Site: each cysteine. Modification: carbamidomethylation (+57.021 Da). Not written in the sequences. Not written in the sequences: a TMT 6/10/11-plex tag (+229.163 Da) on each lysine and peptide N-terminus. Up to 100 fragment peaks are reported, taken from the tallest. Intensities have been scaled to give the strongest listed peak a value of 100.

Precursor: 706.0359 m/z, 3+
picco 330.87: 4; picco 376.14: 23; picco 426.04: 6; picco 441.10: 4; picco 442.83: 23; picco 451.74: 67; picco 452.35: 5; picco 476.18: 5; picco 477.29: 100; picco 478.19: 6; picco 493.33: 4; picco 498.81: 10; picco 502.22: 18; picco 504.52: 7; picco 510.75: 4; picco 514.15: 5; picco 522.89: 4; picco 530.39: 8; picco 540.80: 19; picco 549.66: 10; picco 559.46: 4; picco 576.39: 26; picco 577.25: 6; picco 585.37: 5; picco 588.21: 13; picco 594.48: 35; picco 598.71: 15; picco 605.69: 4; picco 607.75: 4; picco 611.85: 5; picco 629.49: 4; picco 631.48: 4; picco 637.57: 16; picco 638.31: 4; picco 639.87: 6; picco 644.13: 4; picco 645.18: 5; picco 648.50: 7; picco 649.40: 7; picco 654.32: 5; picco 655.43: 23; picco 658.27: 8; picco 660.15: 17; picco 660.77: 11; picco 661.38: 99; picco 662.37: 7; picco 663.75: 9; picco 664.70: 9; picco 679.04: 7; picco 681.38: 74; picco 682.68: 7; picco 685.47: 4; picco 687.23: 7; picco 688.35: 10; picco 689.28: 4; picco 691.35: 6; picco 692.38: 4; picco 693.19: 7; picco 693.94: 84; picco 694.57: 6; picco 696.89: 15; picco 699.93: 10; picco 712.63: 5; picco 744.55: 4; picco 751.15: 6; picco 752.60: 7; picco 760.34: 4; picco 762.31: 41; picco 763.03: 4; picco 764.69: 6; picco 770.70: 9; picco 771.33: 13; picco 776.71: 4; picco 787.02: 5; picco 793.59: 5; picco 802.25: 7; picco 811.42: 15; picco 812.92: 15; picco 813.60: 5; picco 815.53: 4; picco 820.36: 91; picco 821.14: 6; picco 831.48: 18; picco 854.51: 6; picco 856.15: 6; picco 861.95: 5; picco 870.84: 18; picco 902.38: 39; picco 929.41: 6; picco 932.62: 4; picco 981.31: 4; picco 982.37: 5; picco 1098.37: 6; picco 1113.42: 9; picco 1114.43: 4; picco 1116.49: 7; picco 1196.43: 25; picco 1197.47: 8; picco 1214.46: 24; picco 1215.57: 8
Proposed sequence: TSGLSSS(ph)PSTPTQVTK
Probability: 40%
Not ruled out: TSGLS(ph)SSPSTPTQVTK 35%; TSGLSS(ph)SPSTPTQVTK 15%
Protein: 5'-AMP-activated protein kinase subunit gamma-2 (PRKAG2, Q9UGJ0)
Position in protein: 156-171
Species: Homo sapiens
Peak identities (top candidate): y2+ = 477.29, b14++ = 820.36, y6++ = 451.74, b6+ = 762.31, y6+ = 902.38, y9++ = 594.48, y3+ = 576.39, b10-H2O+ = 1196.43, b10+ = 1214.46, y1+ = 376.14, b15++ = 870.84, b7-H3PO4+ = 831.48, y7++ = 502.22, b14-H2O++ = 811.42, b10-H2O++ = 598.71, b4+ = 588.21, p-H2O+++ = 699.93, b9+ = 1113.42, b13++ = 770.70, b10-H2O+ isotope = 1197.47, b10+ isotope = 1215.57, b10-H3PO4+ = 1116.49, y3+ isotope = 577.25, b7+ = 929.41, y2+ isotope = 478.19, b9+ isotope = 1114.43

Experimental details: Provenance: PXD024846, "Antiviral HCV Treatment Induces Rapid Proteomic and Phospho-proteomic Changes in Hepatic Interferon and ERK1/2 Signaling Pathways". This sample is of Homo sapiens origin. The mass spectrometer used for acquisition was Orbitrap Fusion. Fragment tolerance: 0.5 m/z.